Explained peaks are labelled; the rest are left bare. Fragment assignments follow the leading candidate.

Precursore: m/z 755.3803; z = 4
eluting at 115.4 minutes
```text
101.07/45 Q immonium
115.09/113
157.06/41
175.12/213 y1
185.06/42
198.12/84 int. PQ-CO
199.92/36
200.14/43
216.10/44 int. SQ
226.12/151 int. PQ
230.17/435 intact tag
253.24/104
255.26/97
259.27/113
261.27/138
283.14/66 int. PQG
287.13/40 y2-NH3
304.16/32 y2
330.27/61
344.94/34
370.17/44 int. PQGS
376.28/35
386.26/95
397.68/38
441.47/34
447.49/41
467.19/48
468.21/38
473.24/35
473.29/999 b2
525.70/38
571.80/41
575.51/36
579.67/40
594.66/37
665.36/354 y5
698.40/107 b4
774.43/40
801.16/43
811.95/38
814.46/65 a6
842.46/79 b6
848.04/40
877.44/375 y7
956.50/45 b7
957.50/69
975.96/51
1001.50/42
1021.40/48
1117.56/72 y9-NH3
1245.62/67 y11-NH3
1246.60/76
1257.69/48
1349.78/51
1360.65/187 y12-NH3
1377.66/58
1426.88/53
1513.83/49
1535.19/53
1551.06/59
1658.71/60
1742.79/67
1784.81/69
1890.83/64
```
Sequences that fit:
1. DK(tmt)PQGSNIDESQLDGATRPDFTLER [0.90]
Mods: a TMT 6/10/11-plex tag on K2
Monoisotopic mass: 3017.4893 Da
Precursor error: +0.9 ppm
Explained intensity: 59%
Backbone bonds with an ion: 8 of 24
Observed mass: 3017.492 Da
Order taken from the database: D1-K2, P3-Q4, G5-S6, I8-R18, P19-D20, F21-L23

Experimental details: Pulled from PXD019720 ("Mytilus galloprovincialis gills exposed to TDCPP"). Sample species: Mytilus galloprovincialis. The sample: run type: fraction series; material: gills; mixed conditions: control, solvent control (acetone) and TDCPP 10 µg/L at 7 and 28 days; extract: high pH reversed-phase peptide fraction; fraction: fraction 2. Enzyme used for proteolysis: trypsin. The mass spectrometer was LTQ Orbitrap Elite.